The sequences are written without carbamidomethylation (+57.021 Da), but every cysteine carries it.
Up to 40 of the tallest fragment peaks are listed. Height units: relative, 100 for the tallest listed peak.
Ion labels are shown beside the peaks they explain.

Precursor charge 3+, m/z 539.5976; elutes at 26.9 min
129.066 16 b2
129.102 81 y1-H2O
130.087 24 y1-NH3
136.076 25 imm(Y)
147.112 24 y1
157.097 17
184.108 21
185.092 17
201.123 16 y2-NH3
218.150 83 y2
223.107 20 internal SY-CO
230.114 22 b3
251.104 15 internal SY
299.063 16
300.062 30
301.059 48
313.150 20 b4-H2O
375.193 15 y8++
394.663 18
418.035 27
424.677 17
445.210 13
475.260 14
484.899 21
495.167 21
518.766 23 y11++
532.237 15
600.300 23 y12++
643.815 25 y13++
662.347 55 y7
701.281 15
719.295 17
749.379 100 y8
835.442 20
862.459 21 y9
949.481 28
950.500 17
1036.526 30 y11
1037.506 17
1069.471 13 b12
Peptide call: AGTTSYSSLSGGSKDAK - confident, 99%
Modified residues: none
Formula: C66H109N19O28
Precursor mass error: +1.3 ppm
Backbone bonds with an ion: 11 of 16
Protein: Lactococcin 972 family bacteriocin (BATR1942_20265, A0ABN3ZK52)
Location: 104-120
Taxon: Bacillus atrophaeus
Precursor neutral mass: 1615.771 Da

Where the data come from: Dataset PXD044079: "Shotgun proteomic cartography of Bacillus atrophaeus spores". The sample was sourced from Bacillus atrophaeus ATCC 9372. The digesting enzyme was trypsin. The spectra were recorded on Q Exactive HF.